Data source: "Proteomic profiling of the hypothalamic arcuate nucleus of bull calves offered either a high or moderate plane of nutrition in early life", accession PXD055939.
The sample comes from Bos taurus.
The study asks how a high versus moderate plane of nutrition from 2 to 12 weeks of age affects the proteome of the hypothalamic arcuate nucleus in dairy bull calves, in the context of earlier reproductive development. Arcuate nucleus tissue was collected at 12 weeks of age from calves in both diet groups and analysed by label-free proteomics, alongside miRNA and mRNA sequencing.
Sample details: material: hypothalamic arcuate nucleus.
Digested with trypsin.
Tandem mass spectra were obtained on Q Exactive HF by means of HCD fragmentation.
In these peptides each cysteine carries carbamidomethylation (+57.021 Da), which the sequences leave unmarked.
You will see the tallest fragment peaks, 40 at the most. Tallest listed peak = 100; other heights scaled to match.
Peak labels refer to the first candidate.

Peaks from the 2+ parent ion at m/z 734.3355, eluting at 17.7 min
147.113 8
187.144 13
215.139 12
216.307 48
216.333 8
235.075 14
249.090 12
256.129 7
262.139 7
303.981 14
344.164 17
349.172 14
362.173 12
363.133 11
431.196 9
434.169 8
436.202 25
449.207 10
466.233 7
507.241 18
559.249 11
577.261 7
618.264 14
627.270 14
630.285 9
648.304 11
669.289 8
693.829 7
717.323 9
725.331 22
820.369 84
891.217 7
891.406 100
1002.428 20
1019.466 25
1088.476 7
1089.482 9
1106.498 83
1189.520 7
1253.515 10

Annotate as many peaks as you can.
| m/z | ion |
|---|---|
| 147.113 | y1 |
| 262.139 | y2 |
| 349.172 | y3 |
| 436.202 | y4 |
| 507.241 | y5 |
| 820.369 | y8 |
| 891.406 | y9 |
| 1019.466 | y10 |
| 1106.498 | y11 |
| 627.270 | y12++ |
| 215.139 | b2 |
| 362.173 | b3 |
| 449.207 | b4 |
| 577.261 | b5 |
| 648.304 | b6 |
| 1088.476 | y11-H2O |
| 344.164 | b3-H2O |
| 431.196 | b4-H2O |
| 559.249 | b5-H2O |
| 717.323 | b7-H2O |
| 187.144 | a2 |
| 725.331 | parent-H2O++ |
| 235.075 | int. M(+15.99)S |
| 249.090 | int. TM(+15.99) |
| 256.129 | int. ASP |
| 363.133 | int. M(+15.99)SQ |
| 434.169 | int. M(+15.99)SQA |
| 1089.482 | y11-H2O isotope |

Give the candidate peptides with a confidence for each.
LTM(+15.99)SQASPEASSDK, probability 0.99